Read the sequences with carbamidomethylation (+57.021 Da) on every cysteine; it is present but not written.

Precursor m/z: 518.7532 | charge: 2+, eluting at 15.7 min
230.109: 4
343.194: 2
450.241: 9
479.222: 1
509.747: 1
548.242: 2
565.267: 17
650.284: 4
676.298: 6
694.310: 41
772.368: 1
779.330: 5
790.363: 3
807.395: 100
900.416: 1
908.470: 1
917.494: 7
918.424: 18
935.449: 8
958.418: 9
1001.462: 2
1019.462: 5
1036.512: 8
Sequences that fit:
  TQLEDFQR: confident
PTMs: none | Formula: C44H69N13O16 | Calculated monoisotopic mass: 1035.4985 Da | Error: -6.4 ppm | Intensity explained: 83% | Bonds covered: 5 of 7 | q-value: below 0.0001 | Organism: Periconia digitata
Matched peaks: b2 at 230.11 | b3 at 343.19 | y3 at 450.24 | parent-H2O++ at 509.75 | y4-NH3 at 548.24 | y4 at 565.27 | y5-H2O at 676.30 | y5 at 694.31 | y6-NH3 at 790.36 | y6 at 807.40 | y7-NH3 at 918.42 | y7 at 935.45

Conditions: The sample was sourced from Periconia digitata. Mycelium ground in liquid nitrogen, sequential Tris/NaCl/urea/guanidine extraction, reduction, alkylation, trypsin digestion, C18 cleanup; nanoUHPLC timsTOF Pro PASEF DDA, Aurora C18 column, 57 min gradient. Sample details: strain: Y3 (CNCM I-4278); material: mycelium. Peptides were produced with trypsin as the protease. Spectrometer: timsTOF Pro.